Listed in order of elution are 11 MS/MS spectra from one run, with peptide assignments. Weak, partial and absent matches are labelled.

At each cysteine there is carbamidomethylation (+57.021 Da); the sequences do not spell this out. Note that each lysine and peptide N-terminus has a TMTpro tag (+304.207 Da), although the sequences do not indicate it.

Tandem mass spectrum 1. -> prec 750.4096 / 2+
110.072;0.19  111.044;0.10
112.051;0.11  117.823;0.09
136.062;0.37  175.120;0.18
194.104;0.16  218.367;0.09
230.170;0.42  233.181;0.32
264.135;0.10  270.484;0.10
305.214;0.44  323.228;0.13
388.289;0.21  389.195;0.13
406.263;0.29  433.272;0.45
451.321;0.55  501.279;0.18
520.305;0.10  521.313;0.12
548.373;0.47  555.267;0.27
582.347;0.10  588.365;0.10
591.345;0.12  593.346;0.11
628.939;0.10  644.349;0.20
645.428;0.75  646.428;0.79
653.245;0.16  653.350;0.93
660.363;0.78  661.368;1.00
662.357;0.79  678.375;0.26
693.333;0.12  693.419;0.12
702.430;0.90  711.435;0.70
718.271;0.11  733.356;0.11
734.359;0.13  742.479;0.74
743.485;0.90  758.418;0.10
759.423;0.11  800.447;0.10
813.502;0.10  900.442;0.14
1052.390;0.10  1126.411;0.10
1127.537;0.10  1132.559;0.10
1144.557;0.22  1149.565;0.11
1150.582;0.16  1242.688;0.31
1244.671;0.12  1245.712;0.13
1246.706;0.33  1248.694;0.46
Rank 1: QSAS[Phospho]PPPK (confident)
PTMs: phosphorylation on S4; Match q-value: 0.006; Specificity: one end was not made by the enzyme
Fragment annotation:
intact tag 305.214
b1 433.272
y1 451.321
b2 520.305
y2 548.373
b3 591.345
y3 645.428
b4-H3PO4 660.363
y4 742.479

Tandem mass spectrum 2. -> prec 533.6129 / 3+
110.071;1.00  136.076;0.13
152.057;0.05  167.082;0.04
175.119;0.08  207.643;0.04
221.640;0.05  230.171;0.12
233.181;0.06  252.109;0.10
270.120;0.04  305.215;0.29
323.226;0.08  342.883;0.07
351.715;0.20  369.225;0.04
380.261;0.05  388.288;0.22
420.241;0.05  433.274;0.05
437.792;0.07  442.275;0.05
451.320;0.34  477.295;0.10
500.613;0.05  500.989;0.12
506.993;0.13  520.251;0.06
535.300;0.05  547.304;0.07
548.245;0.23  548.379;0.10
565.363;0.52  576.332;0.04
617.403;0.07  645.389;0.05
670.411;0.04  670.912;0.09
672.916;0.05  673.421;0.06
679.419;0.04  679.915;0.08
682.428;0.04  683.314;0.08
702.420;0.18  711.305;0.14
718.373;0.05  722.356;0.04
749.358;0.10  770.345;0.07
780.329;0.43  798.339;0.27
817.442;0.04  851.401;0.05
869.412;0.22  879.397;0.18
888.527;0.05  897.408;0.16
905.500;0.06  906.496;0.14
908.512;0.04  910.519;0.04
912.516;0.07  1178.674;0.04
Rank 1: Y[Phospho]YSVHNK (confident)
PTMs: phosphorylation on Y1; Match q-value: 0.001; Specificity: one end was not made by the enzyme
Fragment annotation:
imm. H 110.071
imm. Y 136.076
int. HN 252.109
intact tag 305.215
y3++ 351.715
y1 451.320
a1 520.251
b1 548.245
y2 565.363
a2 683.314
y3 702.420
b2 711.305
a3 770.345
b3-H2O 780.329
b3 798.339
a4 869.412
b4-H2O 879.397
y5 888.527
b4 897.408

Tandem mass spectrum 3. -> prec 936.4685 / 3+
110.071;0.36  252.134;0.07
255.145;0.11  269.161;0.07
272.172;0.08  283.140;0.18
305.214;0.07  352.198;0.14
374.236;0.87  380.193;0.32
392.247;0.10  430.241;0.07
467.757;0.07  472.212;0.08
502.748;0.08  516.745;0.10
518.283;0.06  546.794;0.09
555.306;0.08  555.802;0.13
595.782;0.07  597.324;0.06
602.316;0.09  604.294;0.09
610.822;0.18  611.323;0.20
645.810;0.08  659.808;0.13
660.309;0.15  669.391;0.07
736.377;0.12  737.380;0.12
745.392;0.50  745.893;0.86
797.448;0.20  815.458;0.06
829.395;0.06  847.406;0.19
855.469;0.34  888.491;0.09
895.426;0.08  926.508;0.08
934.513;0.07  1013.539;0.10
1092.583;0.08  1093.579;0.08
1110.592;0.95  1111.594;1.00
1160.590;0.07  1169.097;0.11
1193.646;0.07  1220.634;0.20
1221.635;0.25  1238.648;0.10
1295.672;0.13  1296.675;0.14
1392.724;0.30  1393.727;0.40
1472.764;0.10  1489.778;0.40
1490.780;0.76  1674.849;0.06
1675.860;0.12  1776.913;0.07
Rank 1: S[Phospho]PPTQHTGQPPGQPSAPSQLSAPR (confident)
PTMs: phosphorylation on S1; Specificity: one end was not made by the enzyme
Fragment annotation:
imm. H 110.071
int. PPG 252.134
y2-NH3 255.145
y2 272.172
int. GQP 283.140
intact tag 305.214
int. GQPP 380.193
y4 430.241
b6-H3PO4++ 467.757
b1 472.212
b6++ 516.745
b7-H3PO4++ 518.283
b8-H3PO4++ 546.794
y11++ 555.802
b8++ 595.782
b9-H3PO4++ 610.822
b9-H3PO4++ M+1 611.323
b9++ 659.808
b9++ M+1 660.309
b4-H3PO4 669.391
y15++ 745.392
y15++ M+1 745.893
b5-H3PO4 797.448
y8 855.469
b5 895.426
y9 926.508
b6-H3PO4 934.513
y10 1013.539
b8-H3PO4 1092.583
b8-H3PO4 M+1 1093.579
y11 1110.592
y11 M+1 1111.594
b9-H3PO4 1220.634
y12-NH3 1221.635
y12 1238.648
y13 1295.672
y13 M+1 1296.675
y14 1392.724
y14 M+1 1393.727
y15 1489.778
y17 1674.849
y17 M+1 1675.860

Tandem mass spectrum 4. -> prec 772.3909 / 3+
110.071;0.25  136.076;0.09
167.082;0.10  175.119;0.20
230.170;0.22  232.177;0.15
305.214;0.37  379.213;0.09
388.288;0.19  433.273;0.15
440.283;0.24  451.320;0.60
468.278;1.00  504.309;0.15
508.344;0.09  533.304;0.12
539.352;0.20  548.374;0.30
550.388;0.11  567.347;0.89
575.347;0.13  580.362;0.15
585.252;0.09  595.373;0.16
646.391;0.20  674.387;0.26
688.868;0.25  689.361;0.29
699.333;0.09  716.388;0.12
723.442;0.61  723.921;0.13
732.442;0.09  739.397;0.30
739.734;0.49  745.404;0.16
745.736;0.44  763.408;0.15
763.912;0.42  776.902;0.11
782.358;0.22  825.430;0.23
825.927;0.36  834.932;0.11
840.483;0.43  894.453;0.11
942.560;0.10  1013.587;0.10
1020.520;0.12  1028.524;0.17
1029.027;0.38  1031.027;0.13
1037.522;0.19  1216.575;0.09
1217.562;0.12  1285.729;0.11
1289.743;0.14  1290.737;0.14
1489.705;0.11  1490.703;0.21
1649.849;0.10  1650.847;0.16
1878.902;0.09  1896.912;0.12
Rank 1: YVPPSSTDRS[Phospho]PYEK selected as M+1 (probable)
PTMs: phosphorylation on S10; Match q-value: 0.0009
Fragment annotation:
imm. Y 136.076
intact tag 305.214
a1 440.283
y1 451.320
b1 468.278
y6-H3PO4++ 533.304
a2 539.352
b2 567.347
y2 580.362
int. PPSSTD 585.252
b3-H2O 646.391
p-H3PO4+++ 739.397
p-H3PO4+++ M+1 739.734
y11-H3PO4++ 776.902
y12-H3PO4++ 825.430
y12-H3PO4++ M+1 825.927
y4 840.483
y12-H3PO4 1649.849
y12-H3PO4 M+1 1650.847

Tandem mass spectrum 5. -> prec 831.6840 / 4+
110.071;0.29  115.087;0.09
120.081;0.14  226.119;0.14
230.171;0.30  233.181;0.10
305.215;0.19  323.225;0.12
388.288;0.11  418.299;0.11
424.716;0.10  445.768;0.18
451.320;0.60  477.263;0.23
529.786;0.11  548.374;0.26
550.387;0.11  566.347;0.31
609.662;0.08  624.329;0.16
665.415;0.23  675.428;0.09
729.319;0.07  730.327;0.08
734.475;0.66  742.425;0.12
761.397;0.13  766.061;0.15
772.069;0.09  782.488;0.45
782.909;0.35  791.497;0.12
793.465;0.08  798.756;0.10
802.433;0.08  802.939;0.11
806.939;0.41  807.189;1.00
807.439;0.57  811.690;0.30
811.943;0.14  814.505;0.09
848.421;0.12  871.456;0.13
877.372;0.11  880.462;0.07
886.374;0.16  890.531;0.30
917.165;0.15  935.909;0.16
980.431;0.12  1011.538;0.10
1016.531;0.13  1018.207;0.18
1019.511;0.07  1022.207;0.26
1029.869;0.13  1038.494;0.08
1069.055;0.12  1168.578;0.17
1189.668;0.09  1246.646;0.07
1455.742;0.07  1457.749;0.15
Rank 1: GDFHSPIVLGRPPNTEDRES[Phospho]PSVK selected as M+1 (probable)
PTMs: phosphorylation on S20; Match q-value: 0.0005
Fragment annotation:
imm. H 110.071
imm. F 120.081
intact tag 305.215
b5++ 424.716
y1 451.320
b2 477.263
b7++ 529.786
y2 550.387
b3 624.329
y4 734.475
b11++ 742.425
b4 761.397
p-H3PO4++++ 806.939
p-H3PO4++++ M+1 807.189
p-H3PO4++++ M+2 807.439
b5 848.421
y13-H3PO4++ 871.456
b16++ 1011.538
b17++ 1069.055

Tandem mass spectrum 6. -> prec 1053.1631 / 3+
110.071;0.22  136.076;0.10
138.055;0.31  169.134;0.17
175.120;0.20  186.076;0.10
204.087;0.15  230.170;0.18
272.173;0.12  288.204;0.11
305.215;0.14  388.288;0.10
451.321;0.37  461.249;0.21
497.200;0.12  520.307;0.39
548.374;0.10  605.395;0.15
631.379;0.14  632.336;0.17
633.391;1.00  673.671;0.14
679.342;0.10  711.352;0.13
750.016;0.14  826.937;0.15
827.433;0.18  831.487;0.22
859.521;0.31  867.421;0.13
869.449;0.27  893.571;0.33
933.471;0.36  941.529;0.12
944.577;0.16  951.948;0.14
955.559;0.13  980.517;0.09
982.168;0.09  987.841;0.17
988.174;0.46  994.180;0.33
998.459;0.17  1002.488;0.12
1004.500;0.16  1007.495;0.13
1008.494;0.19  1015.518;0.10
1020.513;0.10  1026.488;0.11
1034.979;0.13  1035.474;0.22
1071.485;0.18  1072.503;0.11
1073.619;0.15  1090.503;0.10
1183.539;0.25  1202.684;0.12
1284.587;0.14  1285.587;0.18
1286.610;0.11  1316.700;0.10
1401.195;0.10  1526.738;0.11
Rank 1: SQLPTLEQDGGTQNPVSS[Phospho]PGM[Oxidation]SQELR selected as M+1 (unlikely); or SQLPTLEQDGGT[Phospho]QN[Deamidated]PVSSPGM[Oxidation]SQELR (unlikely); or SQLPTLEQDGGT[Phospho]Q[Deamidated]NPVSSPGM[Oxidation]SQELR (unlikely); or SQLPTLEQDGGT[Phospho]QNPVSSPGM[Oxidation]SQELR selected as M+1 (unlikely)
Fragment annotation under the best match:
y1 175.120
y2 288.204
intact tag 305.215
b2 520.307
a3 605.395
y5 632.336
b3 633.391
b5 831.487
y8-CH4SO 869.449
b6 944.577
b7 1073.619
b9 1316.700

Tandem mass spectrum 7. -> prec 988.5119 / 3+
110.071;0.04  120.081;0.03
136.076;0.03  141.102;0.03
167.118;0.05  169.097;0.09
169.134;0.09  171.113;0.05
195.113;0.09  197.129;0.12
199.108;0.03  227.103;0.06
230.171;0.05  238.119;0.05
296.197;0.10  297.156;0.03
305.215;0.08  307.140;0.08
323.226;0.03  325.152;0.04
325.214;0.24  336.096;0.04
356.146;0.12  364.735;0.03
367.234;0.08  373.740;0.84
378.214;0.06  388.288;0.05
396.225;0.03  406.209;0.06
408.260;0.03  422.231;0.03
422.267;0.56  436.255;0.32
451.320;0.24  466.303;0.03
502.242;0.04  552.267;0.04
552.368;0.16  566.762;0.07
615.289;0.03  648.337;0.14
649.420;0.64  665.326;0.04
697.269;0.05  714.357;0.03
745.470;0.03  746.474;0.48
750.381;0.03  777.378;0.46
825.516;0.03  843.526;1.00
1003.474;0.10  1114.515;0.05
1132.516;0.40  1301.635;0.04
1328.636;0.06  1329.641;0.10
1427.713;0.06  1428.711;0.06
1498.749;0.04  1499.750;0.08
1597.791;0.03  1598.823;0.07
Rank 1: MPDEPEEPVVAVSS[Phospho]PAVPPPTK selected as M+2 (likely); or MPDEPEEPVVAVS[Phospho]SPAVPPPTK selected as M+2 (unlikely)
Fragment annotation under the best match:
int. PA-CO 141.102
int. PP-CO 167.118
int. PA 169.097
int. PV-CO 169.134
int. VA 171.113
int. PP 195.113
int. PV 197.129
int. PT 199.108
int. EP 227.103
int. PVV 296.197
intact tag 305.215
y3++ 325.214
int. S[Phospho]PA 336.096
int. EPE 356.146
y4-H2O++ 364.735
int. PVVA 367.234
y4++ 373.740
a1 408.260
y5++ 422.267
b1 436.255
y1 451.320
int. PVVAV 466.303
int. PEEPV 552.267
y2 552.368
b3 648.337
y3 649.420
int. PDEPEE 697.269
y4 746.474
b4 777.378
y5-H2O 825.516
y5 843.526
b6 1003.474
b7-H2O 1114.515
b7 1132.516
b9 1328.636
b9 M+1 1329.641
b10 1427.713
b10 M+1 1428.711
b11 1498.749
b11 M+1 1499.750

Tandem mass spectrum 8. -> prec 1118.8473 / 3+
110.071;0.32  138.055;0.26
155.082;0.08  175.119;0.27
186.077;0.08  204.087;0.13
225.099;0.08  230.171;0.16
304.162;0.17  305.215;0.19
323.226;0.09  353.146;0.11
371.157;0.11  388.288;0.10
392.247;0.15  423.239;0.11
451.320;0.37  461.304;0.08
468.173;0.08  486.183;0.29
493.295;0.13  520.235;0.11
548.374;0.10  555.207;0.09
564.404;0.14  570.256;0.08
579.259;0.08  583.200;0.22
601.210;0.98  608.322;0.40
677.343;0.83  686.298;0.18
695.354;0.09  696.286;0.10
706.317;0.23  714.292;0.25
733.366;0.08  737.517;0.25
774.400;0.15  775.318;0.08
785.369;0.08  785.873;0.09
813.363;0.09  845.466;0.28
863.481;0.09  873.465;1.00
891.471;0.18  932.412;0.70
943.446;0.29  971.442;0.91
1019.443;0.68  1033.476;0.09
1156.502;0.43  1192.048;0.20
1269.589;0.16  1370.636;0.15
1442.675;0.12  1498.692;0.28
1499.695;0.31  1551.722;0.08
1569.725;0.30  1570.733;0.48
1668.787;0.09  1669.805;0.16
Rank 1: STDS[Phospho]PVPGSEDDLVAGATLHSPEWSEER selected as M+2 (confident)
PTMs: phosphorylation on S4; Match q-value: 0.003
Fragment annotation:
imm. H 110.071
int. PG 155.082
y1 175.119
int. HS 225.099
y2 304.162
intact tag 305.215
int. PGSE 371.157
b1 392.247
int. ATLH 423.239
int. PGSED 486.183
b2 493.295
y4 520.235
int. PGSEDD 601.210
b3 608.322
b4-H3PO4 677.343
y5 706.317
b5-H3PO4 774.400
b4 775.318
y14++ 785.369
y14++ M+1 785.873
b6-H3PO4 873.465
y7 932.412
a6 943.446
b6 971.442
y8 1019.443
y9 1156.502
y10 1269.589
y11 1370.636
y13 1498.692
y13 M+1 1499.695
y14-H2O 1551.722
y14 1569.725
y14 M+1 1570.733
y15 1668.787

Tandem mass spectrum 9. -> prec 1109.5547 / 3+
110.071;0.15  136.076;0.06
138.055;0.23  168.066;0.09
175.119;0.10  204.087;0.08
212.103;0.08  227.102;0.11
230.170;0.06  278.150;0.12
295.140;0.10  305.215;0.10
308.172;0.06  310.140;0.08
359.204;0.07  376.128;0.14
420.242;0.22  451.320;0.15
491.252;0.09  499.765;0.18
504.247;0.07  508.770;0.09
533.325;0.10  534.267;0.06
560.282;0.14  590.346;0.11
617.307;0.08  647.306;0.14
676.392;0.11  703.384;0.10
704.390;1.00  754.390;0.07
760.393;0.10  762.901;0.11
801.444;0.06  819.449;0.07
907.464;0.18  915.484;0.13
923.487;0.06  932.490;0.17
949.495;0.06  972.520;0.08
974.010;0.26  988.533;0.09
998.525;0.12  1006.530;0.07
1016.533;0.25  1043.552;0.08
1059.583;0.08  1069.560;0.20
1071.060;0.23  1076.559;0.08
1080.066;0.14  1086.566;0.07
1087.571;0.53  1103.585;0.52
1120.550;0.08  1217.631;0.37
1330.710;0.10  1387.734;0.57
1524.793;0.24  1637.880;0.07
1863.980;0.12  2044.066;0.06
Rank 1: DLGNPNTAPPT[Phospho]PELHGINPVFLSSNPSR selected as M+1 (confident)
PTMs: phosphorylation on T11; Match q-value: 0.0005
Fragment annotation:
imm. H 110.071
y1 175.119
int. NP 212.103
int. PE 227.102
intact tag 305.215
int. LHG 308.172
y3 359.204
int. PPT[Phospho] 376.128
b1 420.242
b2 533.325
int. PELHG 534.267
y5 560.282
b3 590.346
y6 647.306
a4 676.392
b4 704.390
y14-NH3++ 754.390
y7 760.393
y14++ 762.901
b5 801.444
y15++ 819.449
y8 907.464
b6 915.484
y17-H2O++ 923.487
y17++ 932.490
b16-H3PO4++ 949.495
y18-H3PO4++ 974.010
a7 988.533
b7-H2O 998.525
y9 1006.530
b7 1016.533
a8 1059.583
b8-H2O 1069.560
y20-H3PO4++ 1071.060
p-H3PO4+++ 1076.559
y10-NH3 1086.566
b8 1087.571
y10 1103.585
y11 1217.631
y12 1330.710
y13 1387.734
y14 1524.793
y15 1637.880
y17 1863.980
y19-H3PO4 2044.066

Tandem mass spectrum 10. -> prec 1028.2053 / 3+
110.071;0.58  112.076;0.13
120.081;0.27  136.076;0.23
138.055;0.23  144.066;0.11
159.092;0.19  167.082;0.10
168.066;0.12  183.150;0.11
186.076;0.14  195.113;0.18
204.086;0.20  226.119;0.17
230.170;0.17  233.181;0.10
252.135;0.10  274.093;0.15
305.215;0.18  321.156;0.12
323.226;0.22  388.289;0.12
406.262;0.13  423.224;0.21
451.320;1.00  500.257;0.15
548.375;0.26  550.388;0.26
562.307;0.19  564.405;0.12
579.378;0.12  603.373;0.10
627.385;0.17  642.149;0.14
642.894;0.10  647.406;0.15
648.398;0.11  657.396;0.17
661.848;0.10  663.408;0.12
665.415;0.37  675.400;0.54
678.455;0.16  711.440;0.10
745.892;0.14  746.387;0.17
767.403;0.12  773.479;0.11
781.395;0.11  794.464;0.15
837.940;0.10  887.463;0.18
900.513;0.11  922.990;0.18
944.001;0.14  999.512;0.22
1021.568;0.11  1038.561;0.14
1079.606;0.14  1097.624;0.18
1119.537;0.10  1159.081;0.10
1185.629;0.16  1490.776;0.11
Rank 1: TSS[Phospho]LPPLDWPLPAHFGQCELK selected as M+1 (likely); or TS[Phospho]SLPPLDWPLPAHFGQCELK selected as M+1 (unlikely)
Fragment annotation under the best match:
imm. H 110.071
imm. F 120.081
imm. W 159.092
intact tag 305.215
b1 406.262
int. PPLD 423.224
y1 451.320
y2 564.405
y8++ 661.848
b4-H3PO4 675.400
y10++ 745.892
y13++ 944.001
y6 1038.561
b8-H3PO4 1097.624
y7 1185.629
y10 1490.776

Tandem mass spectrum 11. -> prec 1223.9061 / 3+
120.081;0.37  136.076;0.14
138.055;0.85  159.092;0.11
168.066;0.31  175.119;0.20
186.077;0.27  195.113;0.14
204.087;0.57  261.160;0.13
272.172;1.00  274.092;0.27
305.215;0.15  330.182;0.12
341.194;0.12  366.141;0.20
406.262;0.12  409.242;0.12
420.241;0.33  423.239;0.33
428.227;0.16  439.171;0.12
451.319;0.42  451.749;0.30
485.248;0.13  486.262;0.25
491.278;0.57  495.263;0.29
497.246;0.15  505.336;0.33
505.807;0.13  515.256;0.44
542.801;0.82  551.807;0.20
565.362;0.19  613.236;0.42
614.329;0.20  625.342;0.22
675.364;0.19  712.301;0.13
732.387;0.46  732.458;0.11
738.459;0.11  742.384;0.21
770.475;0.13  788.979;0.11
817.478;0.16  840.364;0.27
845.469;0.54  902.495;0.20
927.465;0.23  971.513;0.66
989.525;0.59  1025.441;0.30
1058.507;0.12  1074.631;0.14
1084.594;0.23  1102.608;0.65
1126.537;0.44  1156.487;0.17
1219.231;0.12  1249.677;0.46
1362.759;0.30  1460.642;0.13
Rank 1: DAPSGIGSIFLSASELEDGSEEM[Oxidation]GQGAVSSS[Phospho]PR selected as M+2 (probable)
PTMs: oxidation on M23 and phosphorylation on S31; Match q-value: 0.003
Fragment annotation:
imm. F 120.081
y1 175.119
int. IF 261.160
y2 272.172
intact tag 305.215
y3-H3PO4 341.194
b1 420.241
y4-H3PO4 428.227
y3 439.171
b2 491.278
y5-H3PO4 515.256
y5 613.236
y6-H3PO4 614.329
b4 675.364
y6 712.301
b5 732.387
y8-H3PO4 742.384
a6 817.478
y8 840.364
b6 845.469
b7 902.495
y10-H3PO4 927.465
b8-H2O 971.513
b8 989.525
y10 1025.441
b9-H2O 1084.594
b9 1102.608
b10 1249.677
b11 1362.759

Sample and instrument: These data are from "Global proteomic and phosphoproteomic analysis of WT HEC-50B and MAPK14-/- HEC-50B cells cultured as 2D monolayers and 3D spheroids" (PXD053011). Sample organism: Homo sapiens. The study asks how 3D spheroid culture, which mimics malignant peritoneal effusion, changes the proteome and phosphoproteome of high grade endometrial carcinoma cells, and whether the kinase MAPK14 (p38a) is needed for these changes. Wild type and MAPK14 knockout HEC-50B cells were grown as 2D monolayers or 3D spheroids for 12 days in biological triplicate, then TMTpro 16plex labelled and pooled. These runs are the phosphopeptide-enriched fractions of the pooled plex. Sample conditions: strain: HEC-50B; material: cells; time: 12 days culture; extract: phosphopeptides (Fe-NTA enrichment); mixed conditions: wild type and MAPK14 knockout, 2D monolayer and 3D spheroid; fraction: 3. Proteins were subjected to digestion with trypsin. Instrument = Orbitrap Exploris 480; fragmentation = HCD.